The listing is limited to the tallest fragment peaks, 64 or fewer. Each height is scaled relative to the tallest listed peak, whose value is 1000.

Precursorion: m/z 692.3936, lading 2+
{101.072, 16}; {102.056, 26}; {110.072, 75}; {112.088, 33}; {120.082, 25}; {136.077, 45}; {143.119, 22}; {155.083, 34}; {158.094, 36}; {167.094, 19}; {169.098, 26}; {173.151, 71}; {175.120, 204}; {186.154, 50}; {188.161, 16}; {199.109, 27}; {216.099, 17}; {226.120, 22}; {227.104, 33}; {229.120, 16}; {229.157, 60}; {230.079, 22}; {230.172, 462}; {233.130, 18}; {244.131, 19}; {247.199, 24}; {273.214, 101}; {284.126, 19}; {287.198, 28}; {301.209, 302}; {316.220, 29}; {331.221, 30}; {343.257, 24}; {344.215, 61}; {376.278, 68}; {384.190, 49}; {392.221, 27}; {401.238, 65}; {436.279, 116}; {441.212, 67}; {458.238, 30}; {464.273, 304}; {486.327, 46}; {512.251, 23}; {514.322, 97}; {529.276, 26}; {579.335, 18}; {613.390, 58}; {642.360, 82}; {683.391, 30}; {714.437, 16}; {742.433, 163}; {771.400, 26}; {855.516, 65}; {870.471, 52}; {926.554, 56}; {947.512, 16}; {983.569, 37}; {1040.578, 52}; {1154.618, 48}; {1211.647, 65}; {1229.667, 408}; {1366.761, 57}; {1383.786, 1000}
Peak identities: 102.06 = imm. E, 112.09 = imm. R-17, 158.09 = y1-17, 175.12 = y1, 226.12 = AGP internal, 230.17 = intact tag, 284.13 = GPE internal, 316.22 = a1, 344.22 = b1, 384.19 = y3-17, 401.24 = b2, 441.21 = y4-17, 458.24 = y4, 486.33 = a3, 512.25 = y5-17, 514.32 = b3, 529.28 = y5, 613.39 = b4, 642.36 = y6, 683.39 = precursor-18^2+, 714.44 = a5, 742.43 = b5, 771.40 = y7, 855.52 = b6, 870.47 = y8, 926.55 = b7, 983.57 = b8, 1040.58 = y10, 1383.79 = precursor
First choice: [TMT6plex]-NGIVEIAGPER
ID confidence: 99%
Calculated mass: 1382.7721 Da | Bond coverage: 9 of 10 | Species: Cupriavidus necator | Measured neutral mass: 1382.773 Da

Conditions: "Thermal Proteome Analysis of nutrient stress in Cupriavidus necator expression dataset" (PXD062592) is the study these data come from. Source organism: Cupriavidus necator H16. Recorded for this sample: strain: H16; material: cells. Proteins were subjected to digestion with trypsin. MS used: Q Exactive. Multiply charged fragments may be listed at their singly charged m/z, since the data were charge-deconvoluted.